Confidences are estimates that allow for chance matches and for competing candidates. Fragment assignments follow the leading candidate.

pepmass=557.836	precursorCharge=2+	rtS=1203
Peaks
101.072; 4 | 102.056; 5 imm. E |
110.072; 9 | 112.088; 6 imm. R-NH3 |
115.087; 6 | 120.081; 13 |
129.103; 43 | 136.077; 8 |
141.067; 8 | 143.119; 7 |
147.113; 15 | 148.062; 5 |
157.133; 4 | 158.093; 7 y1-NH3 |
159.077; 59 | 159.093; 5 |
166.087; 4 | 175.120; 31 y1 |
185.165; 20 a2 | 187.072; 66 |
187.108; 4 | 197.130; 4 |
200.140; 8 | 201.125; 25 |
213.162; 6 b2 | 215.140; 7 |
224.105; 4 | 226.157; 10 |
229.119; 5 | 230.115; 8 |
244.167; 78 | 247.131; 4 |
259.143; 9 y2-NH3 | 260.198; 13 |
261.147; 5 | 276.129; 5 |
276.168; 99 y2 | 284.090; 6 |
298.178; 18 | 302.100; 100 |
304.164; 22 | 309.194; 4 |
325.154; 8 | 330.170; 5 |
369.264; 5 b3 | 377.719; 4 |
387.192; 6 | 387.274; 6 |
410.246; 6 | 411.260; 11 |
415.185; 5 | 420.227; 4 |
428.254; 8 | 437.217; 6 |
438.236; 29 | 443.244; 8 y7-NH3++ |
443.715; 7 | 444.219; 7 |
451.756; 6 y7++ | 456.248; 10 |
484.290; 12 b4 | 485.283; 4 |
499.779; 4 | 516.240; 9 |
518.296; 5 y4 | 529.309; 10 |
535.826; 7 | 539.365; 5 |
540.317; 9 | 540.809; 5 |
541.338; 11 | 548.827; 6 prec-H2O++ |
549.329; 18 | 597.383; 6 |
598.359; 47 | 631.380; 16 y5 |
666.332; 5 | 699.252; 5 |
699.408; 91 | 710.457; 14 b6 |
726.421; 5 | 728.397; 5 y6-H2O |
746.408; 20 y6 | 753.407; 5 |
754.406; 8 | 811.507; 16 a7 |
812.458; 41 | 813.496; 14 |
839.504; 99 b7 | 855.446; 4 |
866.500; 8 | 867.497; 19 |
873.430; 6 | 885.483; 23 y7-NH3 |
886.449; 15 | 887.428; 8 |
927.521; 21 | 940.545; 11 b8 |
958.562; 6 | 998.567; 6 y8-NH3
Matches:
1. VIRDLLETR, 99%
PTMs: none | Theoretical neutral mass: 1113.6506 Da | Explained intensity: 28% | Source protein: SNF2 family N-terminal domain-containing protein (SAMN02745219_00717, A0A1M6CQ88) | Precursor neutral mass: 1113.657 Da | Termini: one end was not made by the enzyme | Order not fixed by the main ion series: V1-I2

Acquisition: The sample originates from Desulfofundulus sp. TPOSR. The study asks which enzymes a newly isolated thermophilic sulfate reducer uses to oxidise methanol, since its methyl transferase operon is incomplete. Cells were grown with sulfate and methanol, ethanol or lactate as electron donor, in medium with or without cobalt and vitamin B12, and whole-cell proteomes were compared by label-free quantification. Recorded for this sample: strain: TPOSR (DSM 110707); genome: GCF_011393055.1; material: cells; treatment: methanol (20 mM) as electron donor; time: mid-exponential phase. Peptides were produced with trypsin as the protease. The spectra come from Orbitrap Exploris 480, and fragmentation was by HCD.